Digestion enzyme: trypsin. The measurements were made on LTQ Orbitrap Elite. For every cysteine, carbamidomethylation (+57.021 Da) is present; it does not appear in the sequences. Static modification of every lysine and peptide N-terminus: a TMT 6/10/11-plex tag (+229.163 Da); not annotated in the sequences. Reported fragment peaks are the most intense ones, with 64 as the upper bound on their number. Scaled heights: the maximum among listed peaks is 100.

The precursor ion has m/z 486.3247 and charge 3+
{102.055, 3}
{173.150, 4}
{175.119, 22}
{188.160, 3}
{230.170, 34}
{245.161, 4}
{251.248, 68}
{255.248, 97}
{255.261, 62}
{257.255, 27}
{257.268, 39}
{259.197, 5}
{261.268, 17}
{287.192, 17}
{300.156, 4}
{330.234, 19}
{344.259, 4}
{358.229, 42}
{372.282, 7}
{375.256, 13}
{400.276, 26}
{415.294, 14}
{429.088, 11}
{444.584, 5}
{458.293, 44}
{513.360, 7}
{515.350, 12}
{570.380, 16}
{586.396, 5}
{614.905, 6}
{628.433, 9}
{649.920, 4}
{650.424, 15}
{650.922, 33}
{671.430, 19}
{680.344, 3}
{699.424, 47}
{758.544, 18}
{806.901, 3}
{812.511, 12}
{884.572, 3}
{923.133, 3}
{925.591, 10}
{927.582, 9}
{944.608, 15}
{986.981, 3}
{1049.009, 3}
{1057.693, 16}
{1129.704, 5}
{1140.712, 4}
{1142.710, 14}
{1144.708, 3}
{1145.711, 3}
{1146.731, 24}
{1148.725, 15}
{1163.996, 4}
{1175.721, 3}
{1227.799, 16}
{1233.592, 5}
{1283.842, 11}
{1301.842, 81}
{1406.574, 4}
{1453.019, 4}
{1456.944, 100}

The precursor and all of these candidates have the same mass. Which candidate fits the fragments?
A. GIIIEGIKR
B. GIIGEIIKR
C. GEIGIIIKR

The answer is B. Compare the matched b and y ions: 8 for A, 11 for B and 6 for C.

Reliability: 99%
Explained peaks: 175.119 [y1], 758.544 [y4], 944.608 [y6], 1057.693 [y7], 287.192 [b1], 400.276 [b2], 513.360 [b3], 570.380 [b4], 699.424 [b5], 812.511 [b6], 925.591 [b7], 515.350 [y2-NH3], 628.433 [y3-NH3], 927.582 [y6-NH3], 259.197 [a1], 372.282 [a2], 671.430 [a5], 300.156 [internal IGE], 102.055 [immonium E], 230.170 [cleaved tag]